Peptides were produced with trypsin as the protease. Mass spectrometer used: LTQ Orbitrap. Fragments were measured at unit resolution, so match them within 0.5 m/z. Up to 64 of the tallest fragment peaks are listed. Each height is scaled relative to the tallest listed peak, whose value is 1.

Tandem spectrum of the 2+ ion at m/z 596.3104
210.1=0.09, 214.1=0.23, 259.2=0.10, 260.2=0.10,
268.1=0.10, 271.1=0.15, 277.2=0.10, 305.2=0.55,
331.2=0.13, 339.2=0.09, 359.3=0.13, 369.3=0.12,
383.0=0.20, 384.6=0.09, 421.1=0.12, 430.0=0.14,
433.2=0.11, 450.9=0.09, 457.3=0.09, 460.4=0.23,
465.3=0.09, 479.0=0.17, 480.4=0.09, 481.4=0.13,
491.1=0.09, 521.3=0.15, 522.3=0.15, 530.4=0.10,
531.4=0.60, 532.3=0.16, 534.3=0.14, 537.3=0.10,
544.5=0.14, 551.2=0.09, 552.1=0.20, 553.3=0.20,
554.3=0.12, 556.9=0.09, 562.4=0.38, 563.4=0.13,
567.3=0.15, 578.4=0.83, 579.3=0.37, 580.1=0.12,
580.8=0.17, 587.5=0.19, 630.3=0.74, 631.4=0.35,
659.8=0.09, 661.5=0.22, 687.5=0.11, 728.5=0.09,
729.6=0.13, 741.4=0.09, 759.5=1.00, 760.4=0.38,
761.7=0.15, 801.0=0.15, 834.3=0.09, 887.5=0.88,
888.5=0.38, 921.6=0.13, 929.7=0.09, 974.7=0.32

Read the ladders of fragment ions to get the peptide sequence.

Precursor m/z 596.3104, charge 2+, neutral mass 1190.606 Da.

From a start of water plus a proton (19.018), the y ions read from the C-terminal end:
y? 359.3: +340.3 = a gap that this step does not resolve
y? 460.4: +101.1 = T
y? 531.4: +71.0 = A
y? 630.3: +98.9 = V
y? 759.5: +129.2 = E
y? 887.5: +128.0 = K/Q
y? 974.7: +87.2 = S
Final y -> MH+: 216.9 = C(+57.02) with the terminal +57.02

b series, read from the N-terminus, beginning at a proton (1.007):
b? 305.2: +304.2 = a gap that this step does not resolve
b? 433.2: +128.0 = K/Q
b? 562.4: +129.2 = E
b? 661.5: +99.1 = V

Result: [Carbamidomethyl]-C[Carbamidomethyl]S(K/Q)EVAT[340.3], incomplete where a mass is shown.

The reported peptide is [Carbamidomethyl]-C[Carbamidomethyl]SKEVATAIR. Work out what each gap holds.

340.3 = AIR (calculated 340.222)
The peptide's calculated mass is 1190.608 Da.

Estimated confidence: 90%
Peak annotations:
a2	277.2
b2	305.2
y3	359.3
b3	433.2
y4	460.4
y5	531.4
y5 isotope	532.3
a4	534.3
b4	562.4
b4 isotope	563.4
p-H2O(2+)	587.5
y6	630.3
y6 isotope	631.4
b5	661.5
y7	759.5
y7 isotope	760.4
y8	887.5
y8 isotope	888.5
y9	974.7